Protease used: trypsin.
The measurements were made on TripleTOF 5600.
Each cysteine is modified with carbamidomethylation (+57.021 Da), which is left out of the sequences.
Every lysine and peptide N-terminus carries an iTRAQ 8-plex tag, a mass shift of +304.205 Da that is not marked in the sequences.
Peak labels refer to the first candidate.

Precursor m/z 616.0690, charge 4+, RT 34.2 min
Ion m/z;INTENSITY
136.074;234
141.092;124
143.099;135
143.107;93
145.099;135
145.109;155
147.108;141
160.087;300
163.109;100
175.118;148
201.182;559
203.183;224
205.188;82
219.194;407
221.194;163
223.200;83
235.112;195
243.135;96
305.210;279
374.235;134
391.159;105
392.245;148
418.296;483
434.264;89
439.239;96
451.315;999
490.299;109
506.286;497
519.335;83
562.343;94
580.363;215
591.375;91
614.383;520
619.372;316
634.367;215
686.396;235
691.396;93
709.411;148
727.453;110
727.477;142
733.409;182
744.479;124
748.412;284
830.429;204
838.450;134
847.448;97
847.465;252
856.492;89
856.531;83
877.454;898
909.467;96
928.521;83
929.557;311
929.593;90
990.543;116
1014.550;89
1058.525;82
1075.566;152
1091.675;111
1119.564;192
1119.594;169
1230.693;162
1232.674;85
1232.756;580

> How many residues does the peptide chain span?
Length: 16 residues.

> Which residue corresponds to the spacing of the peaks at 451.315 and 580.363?
The gap comes to 129.048. The residue that fits is glutamate (E), residue mass 129.043.

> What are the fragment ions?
{"y1 +K": 451.32, "y2 +E": 580.36, "y3 +E": 709.41, "y4 +E": 838.45, "y5 +A": 909.47, "b1 +S": 392.25, "b2 +N": 506.29, "b3 +L": 619.37, "b4 +N": 733.41, "b5 +N": 847.47, "b7 +ID": 1075.57, "y2-H2O": 562.34, "y3-H2O": 691.40, "b5-NH3": 830.43, "b7-NH3": 1058.53, "a3": 591.38, "internal-DFQ": 391.16}

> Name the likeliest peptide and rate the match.
* SNLNNIDFQMAAEEEK, 99%
Probable second peptide in the scan: ITDNELELYK (3+, m/z 616.01): y2 614.38, b3 634.37, b4 748.41, b5 877.45, b6 990.54, b8 1232.67